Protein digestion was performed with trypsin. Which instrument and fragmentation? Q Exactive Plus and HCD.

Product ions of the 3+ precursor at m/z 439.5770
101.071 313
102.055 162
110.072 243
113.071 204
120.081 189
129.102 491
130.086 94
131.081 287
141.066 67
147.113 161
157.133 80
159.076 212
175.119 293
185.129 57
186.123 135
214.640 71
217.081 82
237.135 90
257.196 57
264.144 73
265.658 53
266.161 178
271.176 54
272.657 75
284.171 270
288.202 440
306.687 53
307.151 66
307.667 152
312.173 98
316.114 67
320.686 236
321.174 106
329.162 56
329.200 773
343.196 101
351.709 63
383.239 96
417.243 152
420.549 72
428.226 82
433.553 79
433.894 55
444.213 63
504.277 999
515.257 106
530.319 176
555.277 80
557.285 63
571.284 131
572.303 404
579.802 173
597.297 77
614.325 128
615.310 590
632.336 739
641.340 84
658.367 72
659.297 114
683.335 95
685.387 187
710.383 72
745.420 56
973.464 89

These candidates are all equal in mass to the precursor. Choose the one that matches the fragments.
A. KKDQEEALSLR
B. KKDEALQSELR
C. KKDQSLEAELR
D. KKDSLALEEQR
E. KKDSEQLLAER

Candidate B. Matched fragment ions of the b and y series: 5 for A, 11 for B, 6 for C, 3 for D and 3 for E.

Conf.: 99%
Interpreted peaks:
- 175.12: y1+
- 288.20: y2+
- 417.24: y3+
- 504.28: y4+
- 632.34: y5+
- 745.42: y6+
- 257.20: b2+
- 129.10: b2++
- 572.30: b5+
- 685.39: b6+
- 343.20: b6++
- 271.18: y2-NH3+
- 614.33: y5-H2O+
- 615.31: y5-NH3+
- 307.67: y5-H2O++
- 555.28: b5-NH3+
- 157.13: internal AL-CO
- 185.13: internal AL
- 217.08: internal SE
- 316.11: internal DEA
- 101.07: imm. Q
- 102.06: imm. E